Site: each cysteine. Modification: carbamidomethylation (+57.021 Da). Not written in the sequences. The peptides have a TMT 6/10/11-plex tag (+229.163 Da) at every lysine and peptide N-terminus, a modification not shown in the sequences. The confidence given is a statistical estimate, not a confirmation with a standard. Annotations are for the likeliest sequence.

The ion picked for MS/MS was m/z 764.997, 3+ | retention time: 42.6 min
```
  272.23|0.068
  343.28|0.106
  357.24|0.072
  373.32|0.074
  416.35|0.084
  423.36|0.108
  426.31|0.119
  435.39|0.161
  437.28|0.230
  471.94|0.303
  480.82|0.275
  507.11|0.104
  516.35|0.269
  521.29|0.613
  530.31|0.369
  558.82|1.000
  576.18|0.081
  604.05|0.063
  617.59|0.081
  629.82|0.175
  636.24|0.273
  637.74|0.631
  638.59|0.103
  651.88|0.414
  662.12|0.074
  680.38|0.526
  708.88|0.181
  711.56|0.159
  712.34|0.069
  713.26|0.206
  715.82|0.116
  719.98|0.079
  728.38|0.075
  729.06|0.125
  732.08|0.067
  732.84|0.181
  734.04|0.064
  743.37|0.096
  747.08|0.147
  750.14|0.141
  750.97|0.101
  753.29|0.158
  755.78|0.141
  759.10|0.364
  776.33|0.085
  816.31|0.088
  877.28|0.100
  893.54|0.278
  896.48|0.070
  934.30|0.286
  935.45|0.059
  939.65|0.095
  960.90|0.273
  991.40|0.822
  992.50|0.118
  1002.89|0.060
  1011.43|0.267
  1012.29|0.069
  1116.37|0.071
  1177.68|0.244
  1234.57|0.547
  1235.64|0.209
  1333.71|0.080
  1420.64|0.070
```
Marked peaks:
272.23,y2
357.24,b4²⁺
373.32,y3
416.35,b2
437.28,b5²⁺
480.82,b6²⁺
530.31,b7²⁺
558.82,b8²⁺
576.18,b3
617.59,y11²⁺
651.88,b9²⁺
662.12,y5
680.38,b10²⁺
708.88,b11²⁺
713.26,b4
776.33,y6
816.31,b13²⁺
877.28,y7
896.48,b14²⁺
934.30,y8
935.45,y8+i
939.65,y16²⁺
960.90,b15²⁺
991.40,y9
992.50,y9+i
1011.43,b16²⁺
1116.37,b8
1177.68,y10
1234.57,y11
1235.64,y11+i
1333.71,y12
1420.64,y13
Best match: GECHCSVGWGGTNCETPR
Reliability: 99%
Mods: only the fixed ones | Elemental formula: C89[13C]4H142N29[15N]O32S3 | Intensity explained: 57% | Bond coverage: 15 of 17 | Organism: Mus musculus | Measured neutral mass: 2291.969 Da | Residues the ladder does not order: G1-E2, P17-R18

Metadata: Species: Mus musculus. The study asks how loss of sacsin, the protein mutated in the inherited cerebellar ataxia ARSACS, causes cellular deficits. Sacsin knockout and wild type human SH-SY5Y cells and mouse primary cortical neurons were profiled by proteome, phosphoproteome, kinome and surfaceome analyses. The single run here is a TMT-multiplexed primary neuron proteome search result that combines both genotypes. Protein digestion was performed with trypsin. Spectra were acquired by CID fragmentation. Fragment masses are of low resolution, good to about 0.5 m/z.